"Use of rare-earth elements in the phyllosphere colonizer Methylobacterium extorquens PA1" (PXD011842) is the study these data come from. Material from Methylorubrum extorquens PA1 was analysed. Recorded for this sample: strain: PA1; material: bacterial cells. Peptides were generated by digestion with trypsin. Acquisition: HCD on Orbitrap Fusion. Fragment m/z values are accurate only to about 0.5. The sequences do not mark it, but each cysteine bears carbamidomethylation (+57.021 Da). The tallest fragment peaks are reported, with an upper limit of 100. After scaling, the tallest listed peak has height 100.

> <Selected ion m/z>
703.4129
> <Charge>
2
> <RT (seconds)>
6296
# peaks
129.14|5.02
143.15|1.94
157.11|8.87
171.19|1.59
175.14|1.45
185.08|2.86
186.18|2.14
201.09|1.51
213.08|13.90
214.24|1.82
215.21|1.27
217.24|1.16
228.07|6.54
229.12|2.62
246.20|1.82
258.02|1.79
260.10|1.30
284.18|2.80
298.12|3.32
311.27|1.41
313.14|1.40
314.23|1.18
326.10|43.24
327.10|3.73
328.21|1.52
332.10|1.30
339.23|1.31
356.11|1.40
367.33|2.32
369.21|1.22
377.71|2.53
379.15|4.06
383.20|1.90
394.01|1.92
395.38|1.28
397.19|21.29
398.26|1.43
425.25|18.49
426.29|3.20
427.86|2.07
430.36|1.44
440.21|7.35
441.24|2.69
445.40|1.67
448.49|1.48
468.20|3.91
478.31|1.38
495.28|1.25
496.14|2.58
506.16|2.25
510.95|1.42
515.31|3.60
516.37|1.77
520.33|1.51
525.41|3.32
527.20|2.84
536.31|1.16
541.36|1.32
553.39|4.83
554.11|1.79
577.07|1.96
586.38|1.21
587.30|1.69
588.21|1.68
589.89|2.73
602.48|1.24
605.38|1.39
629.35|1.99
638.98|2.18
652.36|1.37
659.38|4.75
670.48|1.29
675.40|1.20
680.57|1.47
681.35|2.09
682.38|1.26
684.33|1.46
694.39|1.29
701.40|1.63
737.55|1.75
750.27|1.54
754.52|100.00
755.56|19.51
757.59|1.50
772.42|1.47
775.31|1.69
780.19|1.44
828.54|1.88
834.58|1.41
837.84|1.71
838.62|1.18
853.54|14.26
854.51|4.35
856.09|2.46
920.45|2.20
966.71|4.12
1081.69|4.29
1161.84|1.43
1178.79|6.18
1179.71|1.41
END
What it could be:
1) [Carbamyl]-LAPDLVPAAVIAGR	high, 85%
Mods: carbamylation on the N-terminus; Formula: C63H108N18O18; Calculated monoisotopic mass: 1404.8089 Da; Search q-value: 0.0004; Protein's organism: Methylorubrum extorquens; Order not fixed by the main ion series: P7-A9, V10-R14
Assignments: {"y5": 515.31, "y8": 754.52, "y8(2+)": 377.71, "y9": 853.54, "y10": 966.71, "y11": 1081.69, "y12": 1178.79, "y12(2+)": 589.89, "b1": 157.11, "b2": 228.07, "b4": 440.21, "b5": 553.39, "a1": 129.14, "a5": 525.41, "b4 isotope": 441.24, "y8 isotope": 755.56, "y9 isotope": 854.51, "y12 isotope": 1179.71}